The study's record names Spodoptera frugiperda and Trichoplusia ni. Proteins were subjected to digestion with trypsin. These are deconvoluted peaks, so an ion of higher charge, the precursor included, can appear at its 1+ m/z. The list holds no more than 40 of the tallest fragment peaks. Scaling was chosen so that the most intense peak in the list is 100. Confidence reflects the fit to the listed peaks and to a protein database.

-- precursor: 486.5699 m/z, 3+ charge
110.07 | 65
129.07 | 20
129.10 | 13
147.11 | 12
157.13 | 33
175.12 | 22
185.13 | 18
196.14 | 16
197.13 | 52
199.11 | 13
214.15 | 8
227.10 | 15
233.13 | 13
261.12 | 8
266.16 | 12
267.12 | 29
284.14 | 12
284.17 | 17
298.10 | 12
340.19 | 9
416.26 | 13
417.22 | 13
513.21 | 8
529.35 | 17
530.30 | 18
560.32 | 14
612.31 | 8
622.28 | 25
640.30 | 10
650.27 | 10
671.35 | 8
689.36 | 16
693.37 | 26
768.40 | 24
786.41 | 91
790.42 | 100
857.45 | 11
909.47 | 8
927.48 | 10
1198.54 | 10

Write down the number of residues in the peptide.
11 amino acid residues.

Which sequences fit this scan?
QIEC(+57.02)HPYLNQR
Estimated probability: 99%
Other contenders: none

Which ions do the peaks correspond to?
110.07 [Imm-H]; 175.12 [y1]; 214.15 [a2]; 417.22 [y3]; 513.21 [b4-18]; 530.30 [y4]; 650.27 [b5-18]; 693.37 [y5]; 790.42 [y6]; 927.48 [y7]; 1198.54 [y9-18]

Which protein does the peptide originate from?
Aldo-keto reductase family 1 member B1-like isoform X1 (LOC118278850, A0A9R0DHP9, Spodoptera frugiperda), residues 222 to 232 (other genes whose proteins hold it: 1).

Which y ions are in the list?
y1, y3, y4, y5, y6 and y7.

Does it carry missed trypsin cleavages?
It has none.